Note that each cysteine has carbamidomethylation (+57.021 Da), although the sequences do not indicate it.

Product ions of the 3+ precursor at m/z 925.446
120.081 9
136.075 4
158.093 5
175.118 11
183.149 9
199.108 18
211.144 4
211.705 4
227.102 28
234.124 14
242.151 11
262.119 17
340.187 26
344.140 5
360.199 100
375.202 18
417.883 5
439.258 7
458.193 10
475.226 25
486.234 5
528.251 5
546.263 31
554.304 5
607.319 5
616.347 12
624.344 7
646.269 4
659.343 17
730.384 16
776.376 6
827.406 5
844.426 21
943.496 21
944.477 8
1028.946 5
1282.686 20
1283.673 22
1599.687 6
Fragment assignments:
* 120.081 = imm F
* 158.093 = y1-NH3
* 175.118 = y1
* 199.108 = PE-CO internal
* 227.102 = PE internal
* 234.124 = a2
* 242.151 = LQ internal
* 262.119 = b2
* 340.187 = PEL internal
* 360.199 = y4
* 375.202 = b3
* 439.258 = PELV internal
* 475.226 = y5
* 486.234 = b4-NH3
* 546.263 = y6
* 616.347 = b5
* 659.343 = y7
* 730.384 = y8
* 776.376 = b6
* 827.406 = y9-NH3
* 844.426 = y9
* 943.496 = y10
* 1282.686 = y13
Candidate peptides:
- NFLQLCPASSDAGMPELVNAIAN[Deamidated]GAGR (0.98)
Matched intensity: 80%; Protein: Conjugal transfer protein (PMIP19, B1VJ58); Organism: Proteus mirabilis

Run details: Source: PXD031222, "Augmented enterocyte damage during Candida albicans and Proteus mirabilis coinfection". The study covers Candida albicans and Proteus mirabilis HI4320. Conditions of this sample: strain: HI4320; medium: KBM cell culture medium; treatment: none (unconditioned medium); time: 5 h. Cleavage enzyme: trypsin. The instrument used was Q Exactive HF.